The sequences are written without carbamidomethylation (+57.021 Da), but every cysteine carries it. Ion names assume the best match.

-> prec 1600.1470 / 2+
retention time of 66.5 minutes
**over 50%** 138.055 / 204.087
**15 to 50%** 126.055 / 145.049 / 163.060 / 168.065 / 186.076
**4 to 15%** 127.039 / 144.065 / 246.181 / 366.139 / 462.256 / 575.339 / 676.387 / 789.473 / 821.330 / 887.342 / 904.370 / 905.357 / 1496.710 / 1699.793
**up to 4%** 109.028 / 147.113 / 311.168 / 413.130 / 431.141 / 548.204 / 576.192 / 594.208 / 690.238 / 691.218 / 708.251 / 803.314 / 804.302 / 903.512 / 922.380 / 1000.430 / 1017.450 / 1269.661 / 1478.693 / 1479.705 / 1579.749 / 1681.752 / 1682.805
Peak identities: 147.113 [y1]; 246.181 [y2]; 462.256 [y4]; 575.339 [y5]; 676.387 [y6]; 789.473 [y7]; 903.512 [y8]; 431.141 [b4]; 594.208 [b5]; 708.251 [b6]; 821.330 [b7]; 922.380 [b8]; 413.130 [b4-H2O]; 576.192 [b5-H2O]; 690.238 [b6-H2O]; 691.218 [b6-NH3]; 803.314 [b7-H2O]; 804.302 [b7-NH3]; 904.370 [b8-H2O]; 905.357 [b8-NH3]; 1017.450 [b9-H2O]; 138.055 [oxonium HexNAc fragment]; 144.065 [oxonium HexNAc fragment]; 168.065 [oxonium HexNAc-2H2O]; 186.076 [oxonium HexNAc-H2O]; 204.087 [oxonium HexNAc]; 366.139 [oxonium HexHexNAc]; 1496.710 [Y0]; 1699.793 [Y1]
Suggested sequence: EADDYN(HexNAc2Hex8)LTISEVK
Confidence: 0.90
Modified residues: an N-glycan of composition HexNAc2Hex8 on N6; Bonds covered: 8 of 12; Neutral mass: 3198.279 Da

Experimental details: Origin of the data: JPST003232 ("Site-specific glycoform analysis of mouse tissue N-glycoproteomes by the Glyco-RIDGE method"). The origin of the sample is Mus musculus. Sample details: material: pancreas. The proteins had been digested by trypsin. Recorded on LTQ Orbitrap Velos.